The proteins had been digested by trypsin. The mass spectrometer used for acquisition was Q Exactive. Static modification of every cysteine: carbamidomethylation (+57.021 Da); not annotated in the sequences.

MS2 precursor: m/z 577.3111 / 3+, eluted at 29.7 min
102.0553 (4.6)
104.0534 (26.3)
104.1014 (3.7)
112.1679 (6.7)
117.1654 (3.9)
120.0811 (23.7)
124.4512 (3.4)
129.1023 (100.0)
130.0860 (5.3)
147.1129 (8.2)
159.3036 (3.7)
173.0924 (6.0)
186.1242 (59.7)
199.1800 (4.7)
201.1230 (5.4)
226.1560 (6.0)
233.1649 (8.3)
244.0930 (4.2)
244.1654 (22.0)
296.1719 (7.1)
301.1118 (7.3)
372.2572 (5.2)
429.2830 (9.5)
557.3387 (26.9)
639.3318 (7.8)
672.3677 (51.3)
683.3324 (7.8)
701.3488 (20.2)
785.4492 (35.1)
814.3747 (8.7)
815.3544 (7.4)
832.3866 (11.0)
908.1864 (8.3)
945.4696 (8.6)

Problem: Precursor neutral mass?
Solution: Mass (neutral) 1728.911 Da, computed as (m/z − 1.00728) × 3.

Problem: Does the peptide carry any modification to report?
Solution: No reportable modification.

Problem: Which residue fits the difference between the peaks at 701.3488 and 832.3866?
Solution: They sit 131.0378 apart, and that matches methionine (M) (residue mass 131.0405).

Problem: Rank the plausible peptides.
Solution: IDKENTMIIDGAGKPK
Match probability: 99%
Close rivals: none close

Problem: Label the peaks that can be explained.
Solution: 102.06 [immonium E], 104.05 [immonium M], 129.10 [y1-H2O], 130.09 [y1-NH3], 147.11 [y1], 186.12 [int(GK)], 201.12 [a2], 226.16 [y2-H2O], 244.09 [int(EN)], 244.17 [y2], 301.11 [int(DGAG)], 372.26 [y3], 429.28 [y4], 557.34 [y6], 672.37 [y7], 683.33 [b6-H2O], 701.35 [b6], 785.45 [y8], 814.37 [b7-H2O], 815.35 [b7-NH3], 832.39 [b7], 945.47 [b8]

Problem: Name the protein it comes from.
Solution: Chaperonin GroEL (groEL, S5ZQ70, Treponema pedis), residues 324 to 339.

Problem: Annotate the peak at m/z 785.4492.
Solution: m/z 785.4492 is due to y8, that is, the last 8 residues (IDGAGKPK), charge 1+.